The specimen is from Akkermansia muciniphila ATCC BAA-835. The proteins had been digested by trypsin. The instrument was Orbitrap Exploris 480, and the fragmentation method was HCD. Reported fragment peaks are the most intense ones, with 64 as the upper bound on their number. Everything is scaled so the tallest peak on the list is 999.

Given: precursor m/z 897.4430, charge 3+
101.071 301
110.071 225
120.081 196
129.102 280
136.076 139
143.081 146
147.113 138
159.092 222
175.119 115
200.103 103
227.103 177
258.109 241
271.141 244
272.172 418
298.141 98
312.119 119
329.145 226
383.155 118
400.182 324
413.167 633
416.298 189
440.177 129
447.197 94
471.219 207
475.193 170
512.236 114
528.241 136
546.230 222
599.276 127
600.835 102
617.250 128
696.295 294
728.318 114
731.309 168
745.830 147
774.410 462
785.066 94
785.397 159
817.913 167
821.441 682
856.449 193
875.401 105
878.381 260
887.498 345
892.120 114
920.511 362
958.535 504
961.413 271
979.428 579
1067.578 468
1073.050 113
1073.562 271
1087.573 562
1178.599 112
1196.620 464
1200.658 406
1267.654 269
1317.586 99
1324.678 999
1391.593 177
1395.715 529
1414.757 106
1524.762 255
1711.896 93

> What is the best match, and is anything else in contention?
1) SSYHAANFTPEADVLEAINEDLRK - 0.99

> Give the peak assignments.
110.071,Imm-H
120.081,Imm-F
129.102,y1-H2O
136.076,Imm-Y
147.113,y1
298.141,internal PEA
413.167,internal PEAD
416.298,y3
447.197,a4
475.193,b4
512.236,internal PEADV
546.230,b5
600.835,y10 2+
696.295,b13 2+
731.309,b7
745.830,b14 2+
774.410,y6
785.066,y21 3+
785.397,y21 3+ isotope
856.449,y15 2+
878.381,b8
887.498,y7
958.535,y8
961.413,b9-H2O
979.428,b9
1073.050,y19 2+
1087.573,y9
1200.658,y10
1391.593,b13
1414.757,y12
1711.896,y15
Looks chimeric with: AAQEAGAEFVGFEDLIK, 2+, precursor 897.95. Ions: b2 143.081, b3 271.141, b4 400.182, b5 471.219, b6 528.241, b7 599.276, b8 728.318, y7 821.441, y8 920.511, y9 1067.578, y10 1196.620, y11 1267.654, y12 1324.678, y13 1395.715, y14 1524.762